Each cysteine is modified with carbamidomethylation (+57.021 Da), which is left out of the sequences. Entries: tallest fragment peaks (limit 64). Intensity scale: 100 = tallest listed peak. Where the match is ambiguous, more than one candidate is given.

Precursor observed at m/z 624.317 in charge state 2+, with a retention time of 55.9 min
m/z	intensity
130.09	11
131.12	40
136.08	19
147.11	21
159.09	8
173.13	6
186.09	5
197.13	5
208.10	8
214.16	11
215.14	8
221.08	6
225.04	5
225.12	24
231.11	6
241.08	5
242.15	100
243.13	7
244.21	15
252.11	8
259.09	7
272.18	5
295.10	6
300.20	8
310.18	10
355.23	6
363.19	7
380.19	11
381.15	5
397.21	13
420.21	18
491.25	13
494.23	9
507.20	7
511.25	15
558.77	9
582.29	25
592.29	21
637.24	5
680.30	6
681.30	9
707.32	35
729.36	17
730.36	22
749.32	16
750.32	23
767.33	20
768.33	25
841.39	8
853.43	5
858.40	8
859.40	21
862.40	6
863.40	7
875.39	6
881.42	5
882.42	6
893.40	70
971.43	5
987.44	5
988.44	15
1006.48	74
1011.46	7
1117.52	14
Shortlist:
* LQIWDTAGSEK (0.99)
PTMs: none
Elemental formula: C55H86N14O19
Calculated monoisotopic mass: 1246.6194 Da
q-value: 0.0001
Explained peaks:
242.15	b2
1006.48	y9
893.40	y8
707.32	y7
225.12	b2-NH3
147.11	y1
592.29	y6
420.21	y4
1117.52	y10-NH3
491.25	y5
130.09	y1-NH3
214.16	a2
558.77	y10-H2O++
159.09	immonium W
363.19	y3
355.23	b3
875.39	y8-H2O
Probable co-eluting peptide: IEHNEGSLEEFANSYK (3+), giving b2 243.13, y2 310.18, b3 380.19, y3 397.21, b4 494.23, y4 511.25, y5 582.29, b6 680.30, y6 729.36, b7 767.33, y7 858.40, y8 987.44

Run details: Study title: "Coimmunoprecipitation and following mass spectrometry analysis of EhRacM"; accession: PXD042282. Sampled organism(s): Entamoeba histolytica HM-1:IMSS. Experimental condition: strain: HM-1:IMSS; material: trophozoites; genotype: empty vector (pEhEx-HA mock); treatment: DSP crosslinking; medium: BIS medium; extract: anti-HA co-immunoprecipitation eluate. The proteins underwent trypsin digestion. Mass spectrometer: Orbitrap Fusion Lumos.